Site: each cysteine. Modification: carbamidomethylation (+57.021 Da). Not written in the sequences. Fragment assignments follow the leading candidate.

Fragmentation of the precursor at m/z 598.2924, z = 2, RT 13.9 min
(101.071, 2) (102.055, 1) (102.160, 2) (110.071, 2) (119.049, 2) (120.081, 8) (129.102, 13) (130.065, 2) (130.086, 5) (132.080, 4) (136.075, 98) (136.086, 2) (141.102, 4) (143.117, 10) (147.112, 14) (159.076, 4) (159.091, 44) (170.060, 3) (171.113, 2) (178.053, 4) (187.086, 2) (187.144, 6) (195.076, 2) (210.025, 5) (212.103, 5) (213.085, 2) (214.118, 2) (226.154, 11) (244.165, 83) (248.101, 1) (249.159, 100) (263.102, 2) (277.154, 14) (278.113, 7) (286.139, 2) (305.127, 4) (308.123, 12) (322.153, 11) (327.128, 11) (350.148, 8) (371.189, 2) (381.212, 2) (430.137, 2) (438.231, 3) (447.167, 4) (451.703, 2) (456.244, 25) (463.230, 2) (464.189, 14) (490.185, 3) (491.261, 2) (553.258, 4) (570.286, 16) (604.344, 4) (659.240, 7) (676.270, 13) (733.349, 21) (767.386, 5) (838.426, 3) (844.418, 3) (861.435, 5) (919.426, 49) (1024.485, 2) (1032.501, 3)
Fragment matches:
* 147.112 = y1
* 244.165 = y2
* 456.244 = y4
* 570.286 = y5
* 733.349 = y6
* 919.426 = y7
* 277.154 = b2
* 463.230 = b3
* 129.102 = y1-H2O
* 130.086 = y1-NH3
* 226.154 = y2-H2O
* 438.231 = y4-H2O
* 553.258 = y5-NH3
* 451.703 = y7-NH3^2
* 249.159 = a2
* 212.103 = internal-NP
* 213.085 = internal-PD
* 278.113 = internal-YN
* 322.153 = internal-WY-CO
* 327.128 = internal-NPD
* 350.148 = internal-WY
* 464.189 = internal-WYN
* 136.075 = immonium Y
* 159.091 = immonium W
Leading candidate: YIWYNPDPK
Match probability: 99%
Molecular formula: C59H78N12O15; Monoisotopic mass: 1194.5710 Da; Mass error: -0.6 ppm; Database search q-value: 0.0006; Observed mass: 1194.570 Da
Probably mixed in: GLDAASALDYAK, 2+, precursor 597.80. Ions: b2 171.113, b3 286.139, y3 381.212, y7 767.386, y8 838.426, y10 1024.485

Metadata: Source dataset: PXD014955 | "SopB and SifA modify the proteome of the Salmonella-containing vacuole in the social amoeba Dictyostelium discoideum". Species in the dataset: Dictyostelium discoideum and Salmonella enterica subsp. enterica serovar Typhimurium str. 14028S. Recorded for this sample: fraction: gel slice 1. The peptides result from digestion with trypsin. MS/MS on Q Exactive, fragmentation by HCD.